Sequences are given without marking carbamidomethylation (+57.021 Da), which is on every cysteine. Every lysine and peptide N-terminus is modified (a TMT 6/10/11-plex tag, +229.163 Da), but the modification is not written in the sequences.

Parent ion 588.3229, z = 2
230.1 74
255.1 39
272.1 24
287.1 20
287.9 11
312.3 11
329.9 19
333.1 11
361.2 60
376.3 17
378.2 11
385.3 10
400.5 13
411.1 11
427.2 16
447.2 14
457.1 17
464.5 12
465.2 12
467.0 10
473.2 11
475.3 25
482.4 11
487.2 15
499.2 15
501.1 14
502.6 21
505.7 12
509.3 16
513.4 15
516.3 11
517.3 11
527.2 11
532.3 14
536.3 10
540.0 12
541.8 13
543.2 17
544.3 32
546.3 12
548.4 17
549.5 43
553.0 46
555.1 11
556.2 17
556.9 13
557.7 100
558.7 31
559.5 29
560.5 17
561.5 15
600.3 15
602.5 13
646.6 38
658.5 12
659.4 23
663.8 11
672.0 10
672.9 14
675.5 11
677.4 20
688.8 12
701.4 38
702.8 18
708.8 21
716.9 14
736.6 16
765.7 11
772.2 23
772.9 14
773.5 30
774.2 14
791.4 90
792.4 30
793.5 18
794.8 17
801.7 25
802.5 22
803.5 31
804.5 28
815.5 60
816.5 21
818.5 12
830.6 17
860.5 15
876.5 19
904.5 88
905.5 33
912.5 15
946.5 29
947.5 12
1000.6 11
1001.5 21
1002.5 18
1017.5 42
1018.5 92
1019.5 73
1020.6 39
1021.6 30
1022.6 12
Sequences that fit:
#1 MNTTNLPR | 99%
Modifications: only the fixed ones | Molecular formula: C46[13C]4H87N14[15N]O15S | Error: -1.6 ppm | Matched intensity: 26% | Cleavages seen: 7 of 7
Ions assigned: {"y2": 272.1, "a1": 333.1, "b1": 361.2, "y3": 385.3, "a2": 447.2, "b2": 475.3, "y4": 499.2, "a3": 548.4, "y5": 600.3, "b4-H2O": 659.4, "b4": 677.4, "y6": 701.4, "b5": 791.4, "b5 13C": 792.4, "y7": 815.5, "y7 13C": 816.5, "b6": 904.5, "b6 13C": 905.5, "b7": 1001.5}

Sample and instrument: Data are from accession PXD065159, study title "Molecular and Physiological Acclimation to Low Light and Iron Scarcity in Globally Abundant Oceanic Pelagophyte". Species sampled: Pelagomonas calceolata. The study examines how the marine pelagophyte Pelagomonas calceolata acclimates to combined iron and light limitation. Cultures grown at high or low light and iron replete, deplete, or iron-resupplied were sampled at day and night for TMT-labelled proteomics, pooled into five TMT 10-plex sets with internal reference channels and fractionated by high-pH chromatography. Digestion protease: trypsin. Acquisition details: instrument LTQ Orbitrap Velos, fragmentation CID. Fragment m/z values are accurate only to about 0.5.